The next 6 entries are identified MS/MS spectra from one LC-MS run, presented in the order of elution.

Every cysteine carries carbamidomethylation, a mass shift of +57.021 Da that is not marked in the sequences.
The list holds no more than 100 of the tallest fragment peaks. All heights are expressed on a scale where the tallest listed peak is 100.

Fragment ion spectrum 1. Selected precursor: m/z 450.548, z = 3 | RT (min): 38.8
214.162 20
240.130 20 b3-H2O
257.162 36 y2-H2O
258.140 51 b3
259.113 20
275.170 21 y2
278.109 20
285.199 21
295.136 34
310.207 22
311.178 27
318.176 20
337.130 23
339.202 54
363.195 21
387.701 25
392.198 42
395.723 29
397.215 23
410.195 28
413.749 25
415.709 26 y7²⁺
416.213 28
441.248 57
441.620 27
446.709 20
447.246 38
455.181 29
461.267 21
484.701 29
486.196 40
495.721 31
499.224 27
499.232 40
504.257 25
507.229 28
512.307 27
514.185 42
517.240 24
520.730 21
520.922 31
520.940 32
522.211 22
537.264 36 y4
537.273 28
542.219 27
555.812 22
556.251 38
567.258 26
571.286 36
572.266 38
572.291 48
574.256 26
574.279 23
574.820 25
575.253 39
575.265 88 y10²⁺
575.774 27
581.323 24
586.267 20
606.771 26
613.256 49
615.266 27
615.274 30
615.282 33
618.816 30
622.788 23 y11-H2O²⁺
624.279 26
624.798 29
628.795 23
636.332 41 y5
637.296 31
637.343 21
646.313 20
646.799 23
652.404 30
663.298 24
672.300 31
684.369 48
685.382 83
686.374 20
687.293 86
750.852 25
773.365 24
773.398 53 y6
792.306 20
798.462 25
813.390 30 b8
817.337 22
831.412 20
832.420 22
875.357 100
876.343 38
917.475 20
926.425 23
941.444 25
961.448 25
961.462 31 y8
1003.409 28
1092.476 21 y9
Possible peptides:
#1 SIGMMGHVFDQK, 90%
Formula: C58H92N16O17S2

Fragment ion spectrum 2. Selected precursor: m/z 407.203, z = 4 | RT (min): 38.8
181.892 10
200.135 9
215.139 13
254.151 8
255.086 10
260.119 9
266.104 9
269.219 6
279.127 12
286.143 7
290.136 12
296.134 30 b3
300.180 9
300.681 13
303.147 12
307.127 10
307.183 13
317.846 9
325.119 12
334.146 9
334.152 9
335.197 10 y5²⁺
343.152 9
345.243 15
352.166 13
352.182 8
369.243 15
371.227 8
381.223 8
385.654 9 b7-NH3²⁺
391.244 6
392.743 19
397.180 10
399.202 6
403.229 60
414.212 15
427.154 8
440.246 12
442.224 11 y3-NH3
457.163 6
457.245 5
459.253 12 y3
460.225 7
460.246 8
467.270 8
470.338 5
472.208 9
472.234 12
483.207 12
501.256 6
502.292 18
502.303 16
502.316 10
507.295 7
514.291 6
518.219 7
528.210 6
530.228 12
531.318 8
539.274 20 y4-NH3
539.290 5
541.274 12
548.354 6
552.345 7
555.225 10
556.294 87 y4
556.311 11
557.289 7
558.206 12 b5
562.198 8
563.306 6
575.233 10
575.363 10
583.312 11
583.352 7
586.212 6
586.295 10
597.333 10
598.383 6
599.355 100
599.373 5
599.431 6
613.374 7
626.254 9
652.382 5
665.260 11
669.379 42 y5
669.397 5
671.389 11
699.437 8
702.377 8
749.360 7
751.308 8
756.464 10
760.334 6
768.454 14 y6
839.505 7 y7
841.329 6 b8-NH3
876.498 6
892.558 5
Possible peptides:
#1 GTHMMTQAVLPHFR, 98%
Formula: C71H112N22O18S2

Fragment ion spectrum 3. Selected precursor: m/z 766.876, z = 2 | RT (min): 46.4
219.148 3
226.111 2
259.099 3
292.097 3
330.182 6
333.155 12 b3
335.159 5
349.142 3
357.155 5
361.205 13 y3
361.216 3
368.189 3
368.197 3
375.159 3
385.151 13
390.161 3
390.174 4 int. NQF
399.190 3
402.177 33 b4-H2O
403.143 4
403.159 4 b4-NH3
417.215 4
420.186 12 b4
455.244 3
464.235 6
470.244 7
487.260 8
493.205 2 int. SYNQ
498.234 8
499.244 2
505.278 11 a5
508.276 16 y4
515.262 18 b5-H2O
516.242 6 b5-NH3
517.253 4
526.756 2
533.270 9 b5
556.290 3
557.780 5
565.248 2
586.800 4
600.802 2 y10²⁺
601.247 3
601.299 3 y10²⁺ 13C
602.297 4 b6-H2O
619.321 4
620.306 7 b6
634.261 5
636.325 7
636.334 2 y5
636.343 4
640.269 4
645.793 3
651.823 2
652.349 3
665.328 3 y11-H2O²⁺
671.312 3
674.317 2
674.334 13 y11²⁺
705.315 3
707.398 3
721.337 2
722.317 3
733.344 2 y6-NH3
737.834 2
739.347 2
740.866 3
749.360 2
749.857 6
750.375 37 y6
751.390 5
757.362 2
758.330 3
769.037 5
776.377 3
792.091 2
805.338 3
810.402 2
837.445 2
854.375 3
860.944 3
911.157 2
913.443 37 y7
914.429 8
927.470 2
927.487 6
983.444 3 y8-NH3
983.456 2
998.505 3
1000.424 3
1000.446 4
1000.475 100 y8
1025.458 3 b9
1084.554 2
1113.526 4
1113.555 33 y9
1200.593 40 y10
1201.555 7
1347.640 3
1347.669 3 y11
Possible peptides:
#1 ANFSISYNQFVDK, 99%
Formula: C70H101N17O22

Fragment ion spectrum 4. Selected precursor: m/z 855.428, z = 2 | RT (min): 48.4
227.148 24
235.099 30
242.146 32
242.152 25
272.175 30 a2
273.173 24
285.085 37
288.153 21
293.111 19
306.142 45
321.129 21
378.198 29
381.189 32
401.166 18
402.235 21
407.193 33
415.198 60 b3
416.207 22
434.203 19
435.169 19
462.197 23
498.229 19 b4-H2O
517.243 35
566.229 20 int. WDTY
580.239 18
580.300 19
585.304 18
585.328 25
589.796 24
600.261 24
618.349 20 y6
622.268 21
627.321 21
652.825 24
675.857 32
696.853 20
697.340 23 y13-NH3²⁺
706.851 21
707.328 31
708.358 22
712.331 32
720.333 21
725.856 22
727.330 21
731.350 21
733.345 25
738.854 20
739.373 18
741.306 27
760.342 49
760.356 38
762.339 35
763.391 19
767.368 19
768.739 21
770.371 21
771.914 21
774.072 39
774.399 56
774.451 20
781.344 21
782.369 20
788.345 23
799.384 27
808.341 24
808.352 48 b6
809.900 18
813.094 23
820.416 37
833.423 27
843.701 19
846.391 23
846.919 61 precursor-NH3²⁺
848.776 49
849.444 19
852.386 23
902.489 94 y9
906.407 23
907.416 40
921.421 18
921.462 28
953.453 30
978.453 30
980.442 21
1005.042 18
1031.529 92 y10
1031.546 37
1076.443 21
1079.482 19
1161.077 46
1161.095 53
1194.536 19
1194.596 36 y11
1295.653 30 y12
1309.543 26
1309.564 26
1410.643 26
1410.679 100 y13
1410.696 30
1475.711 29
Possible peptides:
#1 IWDTYEGNLLVDGSK, 90%
Formula: C77H116N18O26

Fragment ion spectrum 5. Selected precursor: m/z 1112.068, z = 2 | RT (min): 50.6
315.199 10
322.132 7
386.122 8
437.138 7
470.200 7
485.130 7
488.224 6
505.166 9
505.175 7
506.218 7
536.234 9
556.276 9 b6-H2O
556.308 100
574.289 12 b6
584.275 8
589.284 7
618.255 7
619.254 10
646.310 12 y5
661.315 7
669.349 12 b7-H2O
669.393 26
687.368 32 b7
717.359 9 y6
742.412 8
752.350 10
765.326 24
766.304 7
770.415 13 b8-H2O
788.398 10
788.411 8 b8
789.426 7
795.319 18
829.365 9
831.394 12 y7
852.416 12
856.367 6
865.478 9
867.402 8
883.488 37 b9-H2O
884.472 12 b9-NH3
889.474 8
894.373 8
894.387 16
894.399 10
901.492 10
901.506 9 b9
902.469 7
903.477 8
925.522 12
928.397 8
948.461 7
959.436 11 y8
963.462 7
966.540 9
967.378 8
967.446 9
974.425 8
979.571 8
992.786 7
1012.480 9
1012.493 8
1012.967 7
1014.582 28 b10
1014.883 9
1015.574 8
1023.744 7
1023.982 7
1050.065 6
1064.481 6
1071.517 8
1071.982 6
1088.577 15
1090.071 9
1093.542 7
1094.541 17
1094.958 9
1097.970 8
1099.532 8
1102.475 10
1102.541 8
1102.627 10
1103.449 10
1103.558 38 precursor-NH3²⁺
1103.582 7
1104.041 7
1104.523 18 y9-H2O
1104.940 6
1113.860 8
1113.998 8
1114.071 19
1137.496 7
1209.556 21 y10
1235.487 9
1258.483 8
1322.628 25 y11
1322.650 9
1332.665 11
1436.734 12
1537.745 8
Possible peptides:
#1 SGQSTILTIISYQNANQEQK, 90%
Formula: C94H155N27O35

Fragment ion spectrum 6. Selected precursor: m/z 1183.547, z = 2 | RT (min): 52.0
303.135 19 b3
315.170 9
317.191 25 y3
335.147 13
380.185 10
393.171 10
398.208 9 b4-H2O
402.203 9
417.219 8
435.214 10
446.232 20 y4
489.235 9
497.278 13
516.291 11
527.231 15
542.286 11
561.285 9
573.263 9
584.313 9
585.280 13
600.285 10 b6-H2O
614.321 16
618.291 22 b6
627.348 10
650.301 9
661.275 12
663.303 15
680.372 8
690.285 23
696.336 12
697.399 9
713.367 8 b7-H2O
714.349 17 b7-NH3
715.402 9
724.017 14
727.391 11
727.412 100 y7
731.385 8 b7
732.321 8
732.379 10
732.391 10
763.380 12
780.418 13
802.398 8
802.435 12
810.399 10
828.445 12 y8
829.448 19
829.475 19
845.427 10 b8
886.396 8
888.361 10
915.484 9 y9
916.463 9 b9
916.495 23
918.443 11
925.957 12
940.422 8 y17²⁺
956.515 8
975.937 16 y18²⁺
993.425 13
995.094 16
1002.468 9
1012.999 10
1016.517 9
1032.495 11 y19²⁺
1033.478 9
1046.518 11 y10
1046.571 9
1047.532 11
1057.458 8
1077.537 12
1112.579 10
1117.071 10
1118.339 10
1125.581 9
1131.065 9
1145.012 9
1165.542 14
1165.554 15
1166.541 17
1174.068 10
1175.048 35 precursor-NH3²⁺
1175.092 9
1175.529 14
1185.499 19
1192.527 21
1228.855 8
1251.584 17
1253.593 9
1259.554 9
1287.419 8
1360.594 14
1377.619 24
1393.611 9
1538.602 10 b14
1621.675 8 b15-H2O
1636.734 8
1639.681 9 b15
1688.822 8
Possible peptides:
#1 TNSLAMLNACDEMSTPLAEAAR, 99%
Formula: C95H160N28O36S3

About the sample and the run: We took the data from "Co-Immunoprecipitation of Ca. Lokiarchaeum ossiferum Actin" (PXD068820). The sample material stems from Candidatus Lokiarchaeum ossiferum. Conditions of this sample: material: formaldehyde-crosslinked cell lysate; treatment: IgG beads (control); extract: immunoprecipitation, on-bead digest. Peptides were produced with trypsin as the protease. Run on timsTOF HT.